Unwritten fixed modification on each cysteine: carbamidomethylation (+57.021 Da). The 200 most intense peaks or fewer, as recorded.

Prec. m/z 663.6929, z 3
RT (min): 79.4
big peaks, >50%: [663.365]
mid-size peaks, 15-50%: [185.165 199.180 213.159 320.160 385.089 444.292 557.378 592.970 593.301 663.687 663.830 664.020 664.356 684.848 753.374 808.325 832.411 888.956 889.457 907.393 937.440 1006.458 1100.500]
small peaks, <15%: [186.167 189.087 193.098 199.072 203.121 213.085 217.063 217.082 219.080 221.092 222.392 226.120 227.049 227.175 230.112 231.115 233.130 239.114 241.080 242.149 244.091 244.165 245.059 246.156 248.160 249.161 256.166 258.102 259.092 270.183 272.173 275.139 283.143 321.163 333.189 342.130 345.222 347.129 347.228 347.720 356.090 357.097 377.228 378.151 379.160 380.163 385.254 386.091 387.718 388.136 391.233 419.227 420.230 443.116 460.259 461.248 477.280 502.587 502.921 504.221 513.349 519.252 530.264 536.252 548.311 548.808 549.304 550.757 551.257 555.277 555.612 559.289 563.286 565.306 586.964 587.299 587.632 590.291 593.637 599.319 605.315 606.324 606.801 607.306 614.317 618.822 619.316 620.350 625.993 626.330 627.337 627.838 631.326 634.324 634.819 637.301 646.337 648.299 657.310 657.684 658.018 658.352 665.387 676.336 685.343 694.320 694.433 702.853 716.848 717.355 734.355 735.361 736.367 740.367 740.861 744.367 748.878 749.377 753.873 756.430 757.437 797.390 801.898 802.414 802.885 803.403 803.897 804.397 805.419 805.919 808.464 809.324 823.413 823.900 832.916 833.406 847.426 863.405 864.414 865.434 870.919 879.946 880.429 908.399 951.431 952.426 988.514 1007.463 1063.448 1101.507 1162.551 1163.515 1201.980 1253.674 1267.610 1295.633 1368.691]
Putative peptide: LVLGTHTSDEQNHLVVAR (confident)
Modifications: none | Calculated monoisotopic mass: 1988.0439 Da | Precursor mass error: +6.5 ppm | Share of listed intensity explained: 36% | Backbone bonds with an ion: 12 of 17 | Protein match: Histone-binding protein RBBP7 (RBBP7, Q16576) | Taxon: Homo sapiens
Interpreted peaks: a2 = 185.17, a2 iso1 = 186.17, b2 = 213.16, y2 = 246.16, internal VLG = 270.18, y3 = 345.22, y6^2+ = 347.72, y4 = 444.29, y8-NH3^2+ = 460.26, y15^3+ = 555.28, y15^3+ iso1 = 555.61, y5 = 557.38, y16^3+ = 592.97, y16^3+ iso1 = 593.30, y16^3+ iso2 = 593.64, y17^3+ = 625.99, y17^3+ iso1 = 626.33, y11^2+ = 634.32, p-H2O^3+ = 657.68, p-H2O^3+ iso1 = 658.02, p-H2O^3+ iso2 = 658.35, p^3+ = 663.69, p^3+ iso1 = 664.02, p^3+ iso2 = 664.36, y12-NH3^2+ = 676.34, y12^2+ = 684.85, y12^2+ iso1 = 685.34, y6 = 694.43, b13^2+ = 716.85, b13^2+ iso1 = 717.36, y13-H2O^2+ = 744.37, y13^2+ = 753.37, y13^2+ iso1 = 753.87, y7 = 808.46, y15-H2O^2+ = 823.41, y15-NH3^2+ = 823.90, y15^2+ = 832.41, y15^2+ iso1 = 832.92, y16-H2O^2+ = 879.95, y16-NH3^2+ = 880.43, y16^2+ = 888.96, y16^2+ iso1 = 889.46, b12 = 1295.63, y12 = 1368.69

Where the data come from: The sample was taken from Homo sapiens. Experimental condition: material: cell lysate tryptic digest; method: 1D RP UHPLC-MS/MS, 480 min gradient. Peptides were fragmented with HCD.